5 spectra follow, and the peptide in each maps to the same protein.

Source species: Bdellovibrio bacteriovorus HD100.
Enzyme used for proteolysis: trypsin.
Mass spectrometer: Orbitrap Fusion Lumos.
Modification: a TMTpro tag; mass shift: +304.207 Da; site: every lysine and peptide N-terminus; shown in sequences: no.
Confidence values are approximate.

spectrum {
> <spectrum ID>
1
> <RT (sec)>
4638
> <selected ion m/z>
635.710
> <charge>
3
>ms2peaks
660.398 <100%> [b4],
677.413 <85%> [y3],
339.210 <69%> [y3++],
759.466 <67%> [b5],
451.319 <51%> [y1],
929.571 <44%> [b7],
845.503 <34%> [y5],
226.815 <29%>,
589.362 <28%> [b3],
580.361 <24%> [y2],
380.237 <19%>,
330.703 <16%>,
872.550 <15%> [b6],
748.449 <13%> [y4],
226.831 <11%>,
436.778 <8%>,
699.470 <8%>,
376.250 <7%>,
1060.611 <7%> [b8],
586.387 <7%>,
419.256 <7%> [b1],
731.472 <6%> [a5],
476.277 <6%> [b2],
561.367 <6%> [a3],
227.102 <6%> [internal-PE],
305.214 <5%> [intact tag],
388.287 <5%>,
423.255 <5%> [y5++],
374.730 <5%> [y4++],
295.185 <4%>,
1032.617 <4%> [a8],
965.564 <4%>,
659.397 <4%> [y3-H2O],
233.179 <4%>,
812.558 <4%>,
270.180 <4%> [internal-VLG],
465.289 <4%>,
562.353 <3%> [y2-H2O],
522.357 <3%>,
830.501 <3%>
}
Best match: NGLAVLGMPAPEK
ID confidence: confident
Could also be: n/a

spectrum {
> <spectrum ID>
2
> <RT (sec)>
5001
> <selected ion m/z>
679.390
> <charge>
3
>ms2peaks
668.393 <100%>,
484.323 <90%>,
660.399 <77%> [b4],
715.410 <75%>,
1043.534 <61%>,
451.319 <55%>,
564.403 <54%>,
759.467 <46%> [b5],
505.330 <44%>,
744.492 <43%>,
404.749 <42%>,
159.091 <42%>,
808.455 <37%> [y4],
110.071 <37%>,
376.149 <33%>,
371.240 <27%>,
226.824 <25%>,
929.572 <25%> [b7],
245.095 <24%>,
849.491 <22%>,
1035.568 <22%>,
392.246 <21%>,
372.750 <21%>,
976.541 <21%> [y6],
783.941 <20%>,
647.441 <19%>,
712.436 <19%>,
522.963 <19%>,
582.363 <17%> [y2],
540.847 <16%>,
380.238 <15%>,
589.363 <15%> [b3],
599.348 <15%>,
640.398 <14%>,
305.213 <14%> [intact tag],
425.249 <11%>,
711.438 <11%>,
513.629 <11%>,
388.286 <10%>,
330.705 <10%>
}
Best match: NGLAVLGMPAPEKM
ID confidence: confident
Could also be: n/a

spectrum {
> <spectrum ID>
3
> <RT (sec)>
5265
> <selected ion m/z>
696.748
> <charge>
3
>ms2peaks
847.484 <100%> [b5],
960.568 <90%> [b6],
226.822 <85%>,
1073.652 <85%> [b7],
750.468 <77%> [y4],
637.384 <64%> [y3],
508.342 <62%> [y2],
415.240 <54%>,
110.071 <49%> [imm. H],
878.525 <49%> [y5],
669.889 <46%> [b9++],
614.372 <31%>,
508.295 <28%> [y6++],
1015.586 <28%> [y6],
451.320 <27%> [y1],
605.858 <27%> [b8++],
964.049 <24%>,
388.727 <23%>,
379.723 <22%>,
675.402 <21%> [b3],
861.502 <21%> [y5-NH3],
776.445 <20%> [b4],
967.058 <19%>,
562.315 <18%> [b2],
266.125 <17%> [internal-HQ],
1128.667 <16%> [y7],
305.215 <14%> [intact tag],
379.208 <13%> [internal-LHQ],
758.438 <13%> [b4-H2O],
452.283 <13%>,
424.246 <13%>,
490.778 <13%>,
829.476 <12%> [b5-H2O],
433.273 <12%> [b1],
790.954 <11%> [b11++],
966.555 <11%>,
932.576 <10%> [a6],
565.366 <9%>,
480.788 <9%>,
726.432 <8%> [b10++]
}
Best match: QELTAILHQLEGK
ID confidence: confident
Could also be: n/a

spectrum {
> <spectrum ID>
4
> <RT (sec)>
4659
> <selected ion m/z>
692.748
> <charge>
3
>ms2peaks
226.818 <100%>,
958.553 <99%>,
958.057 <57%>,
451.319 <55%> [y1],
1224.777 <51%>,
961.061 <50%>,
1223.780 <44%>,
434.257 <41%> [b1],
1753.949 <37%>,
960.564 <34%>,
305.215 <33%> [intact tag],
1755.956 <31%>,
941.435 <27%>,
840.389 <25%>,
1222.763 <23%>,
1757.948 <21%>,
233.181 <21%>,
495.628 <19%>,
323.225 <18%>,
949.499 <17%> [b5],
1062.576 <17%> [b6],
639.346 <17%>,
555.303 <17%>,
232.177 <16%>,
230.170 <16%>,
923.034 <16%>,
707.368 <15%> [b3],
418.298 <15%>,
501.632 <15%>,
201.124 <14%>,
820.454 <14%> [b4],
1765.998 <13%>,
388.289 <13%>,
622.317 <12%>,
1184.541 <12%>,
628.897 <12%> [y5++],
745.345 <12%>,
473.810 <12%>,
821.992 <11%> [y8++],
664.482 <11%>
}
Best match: EWSIELMKK
ID confidence: confident
Could also be: n/a

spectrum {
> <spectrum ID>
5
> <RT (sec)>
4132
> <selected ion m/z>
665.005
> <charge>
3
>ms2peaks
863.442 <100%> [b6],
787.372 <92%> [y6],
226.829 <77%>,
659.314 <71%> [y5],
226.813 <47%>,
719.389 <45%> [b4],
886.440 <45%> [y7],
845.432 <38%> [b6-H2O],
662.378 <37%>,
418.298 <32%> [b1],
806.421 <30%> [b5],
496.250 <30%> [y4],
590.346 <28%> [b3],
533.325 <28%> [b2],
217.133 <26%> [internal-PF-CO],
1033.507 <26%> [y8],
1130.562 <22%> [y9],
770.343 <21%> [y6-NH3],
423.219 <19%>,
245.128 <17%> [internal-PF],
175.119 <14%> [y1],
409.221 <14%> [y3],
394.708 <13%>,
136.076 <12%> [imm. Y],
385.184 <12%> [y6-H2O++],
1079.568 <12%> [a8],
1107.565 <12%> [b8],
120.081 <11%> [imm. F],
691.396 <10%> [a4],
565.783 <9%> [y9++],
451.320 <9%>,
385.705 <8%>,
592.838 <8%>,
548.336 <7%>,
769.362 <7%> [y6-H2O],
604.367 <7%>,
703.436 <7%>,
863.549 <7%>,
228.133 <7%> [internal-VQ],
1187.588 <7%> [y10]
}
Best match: LDGESGPFVQYSYAR
ID confidence: confident
Could also be: n/a

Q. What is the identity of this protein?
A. Arginine--tRNA ligase (argS, Q6MLI2).

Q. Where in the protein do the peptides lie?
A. QELTAILHQLEGK (220-232), EWSIELMKK (245-253), LDGESGPFVQYSYAR (456-470), NGLAVLGMPAPEK (567-579), NGLAVLGMPAPEKM (567-580).

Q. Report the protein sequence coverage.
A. 51 of 580 residues covered (9%).